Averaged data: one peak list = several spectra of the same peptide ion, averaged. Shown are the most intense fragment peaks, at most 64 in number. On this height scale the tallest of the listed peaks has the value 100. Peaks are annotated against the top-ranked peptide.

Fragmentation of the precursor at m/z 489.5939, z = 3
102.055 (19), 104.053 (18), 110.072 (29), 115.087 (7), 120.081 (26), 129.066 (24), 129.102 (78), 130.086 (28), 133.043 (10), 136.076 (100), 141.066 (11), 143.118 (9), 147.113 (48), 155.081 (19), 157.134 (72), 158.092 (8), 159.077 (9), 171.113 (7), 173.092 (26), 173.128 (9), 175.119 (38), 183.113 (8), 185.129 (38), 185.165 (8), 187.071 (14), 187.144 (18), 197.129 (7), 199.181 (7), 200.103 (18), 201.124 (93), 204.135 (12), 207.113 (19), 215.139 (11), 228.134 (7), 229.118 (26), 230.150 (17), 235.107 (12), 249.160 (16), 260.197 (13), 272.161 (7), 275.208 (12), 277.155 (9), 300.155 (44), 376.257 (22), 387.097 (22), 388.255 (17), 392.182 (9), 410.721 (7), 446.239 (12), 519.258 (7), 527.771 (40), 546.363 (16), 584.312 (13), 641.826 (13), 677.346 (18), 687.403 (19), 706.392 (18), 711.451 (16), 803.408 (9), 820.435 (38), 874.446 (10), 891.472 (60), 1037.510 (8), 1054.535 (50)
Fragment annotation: 129.10 y1-H2O, 130.09 y1-NH3, 133.04 imm. C(cam), 136.08 imm. Y, 143.12 internal GI-CO, 147.11 y1, 157.13 a2, 159.08 internal AD-CO, 171.11 internal GI, 185.13 b2, 187.07 internal AD, 187.14 internal IT-CO, 197.13 internal IT-H2O, 201.12 internal DI-CO, 207.11 internal YA-CO, 215.14 internal IT, 229.12 internal DI, 230.15 internal TK, 235.11 internal YA, 249.16 internal IY-CO, 272.16 a3, 275.21 y2, 277.16 internal IY, 300.16 b3, 376.26 y3, 392.18 internal DIY, 410.72 y7^2, 446.24 y8^2, 519.26 y9-NH3^2, 527.77 y9^2, 546.36 y5, 584.31 y10^2, 641.83 y11^2, 677.35 y12^2, 706.39 y6, 803.41 y7-NH3, 820.44 y7, 874.45 y8-NH3, 891.47 y8, 1037.51 y9-NH3, 1054.54 y9
Leading candidate: IADIYANC[Carbamidomethyl]GITKK
Conf.: high, 99%
Alternatives: none in contention
PTMs: carbamidomethylation on C8 | Molecular formula: C64H107N17O20S | Theoretical neutral mass: 1465.7599 Da | Bond coverage: 11 of 12 | From protein: Phosphopentomutase (deoB, P0A6K6) | Order not fixed by the main ion series: G9-I10

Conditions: Sampled organism(s): Escherichia coli. Fragmented by HCD.